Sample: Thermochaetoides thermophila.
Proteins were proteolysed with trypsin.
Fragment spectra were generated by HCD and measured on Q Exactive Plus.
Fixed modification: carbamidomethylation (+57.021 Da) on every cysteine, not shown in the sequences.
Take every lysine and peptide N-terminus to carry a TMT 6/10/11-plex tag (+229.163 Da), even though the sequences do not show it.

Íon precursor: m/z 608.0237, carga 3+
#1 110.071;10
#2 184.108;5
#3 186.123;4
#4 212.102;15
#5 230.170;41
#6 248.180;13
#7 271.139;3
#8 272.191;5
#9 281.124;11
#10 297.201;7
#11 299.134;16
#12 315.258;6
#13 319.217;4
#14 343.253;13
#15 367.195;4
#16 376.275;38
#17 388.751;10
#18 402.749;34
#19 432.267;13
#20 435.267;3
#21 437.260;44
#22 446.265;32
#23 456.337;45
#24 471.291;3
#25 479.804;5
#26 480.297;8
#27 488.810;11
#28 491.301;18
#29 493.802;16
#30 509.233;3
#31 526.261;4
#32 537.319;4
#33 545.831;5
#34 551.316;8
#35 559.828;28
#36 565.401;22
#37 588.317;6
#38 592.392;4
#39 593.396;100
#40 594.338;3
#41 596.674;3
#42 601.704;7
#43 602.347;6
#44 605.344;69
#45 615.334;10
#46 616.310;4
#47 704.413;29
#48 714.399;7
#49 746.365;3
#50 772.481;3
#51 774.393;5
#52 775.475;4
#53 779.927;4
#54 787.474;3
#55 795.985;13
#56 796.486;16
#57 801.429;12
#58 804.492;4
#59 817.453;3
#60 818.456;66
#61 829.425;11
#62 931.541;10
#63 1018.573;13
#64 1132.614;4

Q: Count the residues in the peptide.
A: It has 12 residues.

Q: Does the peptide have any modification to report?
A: Negative.

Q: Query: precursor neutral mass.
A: Neutral mass: 1821.049 Da; formula: (m/z − 1.00728) × 3.

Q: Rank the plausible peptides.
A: ILHPNSINVNDK [near certain]

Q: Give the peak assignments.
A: 593.396 [b3]; 605.344 [y3]; 818.456 [y5]; 456.337 [b2]; 437.260 [b6-H2O 2+]; 230.170 [tag ion]; 376.275 [y1]; 402.749 [b5 2+]; 446.265 [b6 2+]; 704.413 [y4]; 559.828 [b8 2+]; 565.401 [a3]; 491.301 [y2]; 493.802 [b7-H2O 2+]; 299.134 [internal PNS]; 212.102 [internal PN]; 1018.573 [y7]; 343.253 [b1]; 801.429 [y5-NH3]; 281.124 [internal PNS-H2O]; 615.334 [y9 2+]; 931.541 [y6]; 110.071 [immonium H]; 551.316 [b8-NH3 2+]; 297.201 [b3 2+]; 315.258 [a1]; 602.347 [prec-NH3 3+]; 588.317 [y3-NH3]; 184.108 [internal PN-CO]; 1132.614 [y8]; 804.492 [b5]; 526.261 [internal PNSIN]

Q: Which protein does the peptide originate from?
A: Chorismate mutase (CTHT_0034520, G0S6D4, Chaetomium thermophilum), residues 105 to 116.

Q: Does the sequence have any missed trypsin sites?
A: Zero missed sites.

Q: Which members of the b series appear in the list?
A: b1, b2, b3, b5, b6 and b8.